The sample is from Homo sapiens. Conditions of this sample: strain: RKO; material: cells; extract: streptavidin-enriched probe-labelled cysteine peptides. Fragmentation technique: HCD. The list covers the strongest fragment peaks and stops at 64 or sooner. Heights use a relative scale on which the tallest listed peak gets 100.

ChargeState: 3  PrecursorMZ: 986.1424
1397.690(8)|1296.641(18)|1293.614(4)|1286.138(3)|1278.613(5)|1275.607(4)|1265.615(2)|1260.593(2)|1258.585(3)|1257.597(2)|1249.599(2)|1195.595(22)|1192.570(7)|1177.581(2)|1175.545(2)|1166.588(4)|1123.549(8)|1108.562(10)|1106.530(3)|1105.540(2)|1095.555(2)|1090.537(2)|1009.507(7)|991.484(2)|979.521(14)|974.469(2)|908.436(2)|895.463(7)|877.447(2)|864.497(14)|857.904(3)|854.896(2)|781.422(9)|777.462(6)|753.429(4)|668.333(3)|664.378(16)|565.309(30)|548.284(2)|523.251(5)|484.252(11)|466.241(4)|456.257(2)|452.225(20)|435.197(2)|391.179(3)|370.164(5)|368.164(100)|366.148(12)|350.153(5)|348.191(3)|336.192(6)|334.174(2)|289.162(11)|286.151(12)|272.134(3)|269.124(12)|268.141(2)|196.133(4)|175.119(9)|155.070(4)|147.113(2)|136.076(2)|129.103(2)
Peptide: FKERPTPSLN[Deamidated]NNC[Carbamidomethyl]TTSEDSLVLYNR
Probability correct: 0.35
Next best: FKERPTPSLNN[Deamidated]NC[Carbamidomethyl]TTSEDSLVLYNR (0.35); FKERPTPSLNNN[Deamidated]C[Carbamidomethyl]TTSEDSLVLYNR (0.25)
Too few site-determining ions to place the modification firmly.
Protein: Bifunctional glutamate/proline--tRNA ligase (EPRS1, P07814)
Location: 732-756
Protein's organism: Homo sapiens
Peak annotations for the first candidate: 136.076 (Y immonium), 175.119 (y1+), 268.141 (ER-H2O internal), 272.134 (y2-NH3+), 286.151 (ER internal), 289.162 (y2+), 435.197 (y3-NH3+), 452.225 (y3+), 484.252 (ERPT internal), 548.284 (y4-NH3+), 565.309 (y4+), 664.378 (y5+), 777.462 (y6+), 864.497 (y7+), 979.521 (y8+), 1108.562 (y9+), 1177.581 (y10-H2O+), 1195.595 (y10+), 1296.641 (y11+), 1397.690 (y12+)